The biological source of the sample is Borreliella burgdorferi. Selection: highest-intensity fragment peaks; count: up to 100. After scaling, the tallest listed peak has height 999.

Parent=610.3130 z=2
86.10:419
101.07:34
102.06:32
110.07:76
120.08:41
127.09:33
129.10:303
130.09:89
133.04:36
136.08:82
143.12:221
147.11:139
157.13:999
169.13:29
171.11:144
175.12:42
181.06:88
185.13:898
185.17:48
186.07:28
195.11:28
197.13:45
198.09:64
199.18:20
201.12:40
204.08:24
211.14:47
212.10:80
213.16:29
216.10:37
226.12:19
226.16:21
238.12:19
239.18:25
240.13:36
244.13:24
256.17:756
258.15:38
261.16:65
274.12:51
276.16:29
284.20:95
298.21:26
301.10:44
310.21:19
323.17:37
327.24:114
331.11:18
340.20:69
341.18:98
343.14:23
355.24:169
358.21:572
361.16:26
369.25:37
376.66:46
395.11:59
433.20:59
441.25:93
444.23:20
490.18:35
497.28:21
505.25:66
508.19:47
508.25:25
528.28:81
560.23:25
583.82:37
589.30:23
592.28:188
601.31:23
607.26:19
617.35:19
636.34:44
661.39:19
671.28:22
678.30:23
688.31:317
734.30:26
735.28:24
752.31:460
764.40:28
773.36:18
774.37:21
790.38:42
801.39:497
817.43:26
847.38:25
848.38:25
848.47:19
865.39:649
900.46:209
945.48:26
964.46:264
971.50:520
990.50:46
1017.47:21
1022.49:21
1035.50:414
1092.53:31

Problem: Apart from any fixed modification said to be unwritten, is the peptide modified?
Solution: Yes, specifically carbamidomethylation on C6 and oxidation on M8.

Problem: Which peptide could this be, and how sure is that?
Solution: AIAVLC(cam)SM(ox)PNK, high, 99%

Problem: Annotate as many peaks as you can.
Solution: a2 = 157.13, b2 = 185.13, b3 = 256.17, y7 = 865.39, y3 = 358.21, y9-CH4SO = 971.50, y7-CH4SO = 801.39, y6 = 752.31, immonium L/I = 86.10, y9 = 1035.50, y6-CH4SO = 688.31, y1-H2O = 129.10, y8 = 964.46, int(AV-CO) = 143.12, y8-CH4SO = 900.46, y5 = 592.28, b4 = 355.24, int(AV) = 171.11, y1 = 147.11, a4 = 327.24, y3-NH3 = 341.18, int(IAV) = 284.20, y4-CH4SO = 441.25, y1-NH3 = 130.09, y5-CH4SO = 528.28, int(PN) = 212.10, y3-H2O = 340.20, y4 = 505.25, y2 = 261.16, y7^2 = 433.20, int(C(cam)SM(ox)) = 395.11, int(LC(cam)) = 274.12, int(VL-CO) = 185.17, int(LC(cam)SM(ox)) = 508.19, y6^2 = 376.66, immonium C(cam) = 133.04, int(VL) = 213.16, y6-H2O = 734.30, int(LC(cam)S) = 361.16, y7-H2O M+1 = 848.38, y7-H2O = 847.38, y2-NH3 = 244.13, y6-NH3 = 735.28, int(LC(cam)S-H2O) = 343.14, p-H2O^2 = 601.31, int(AVLC(cam)) = 444.23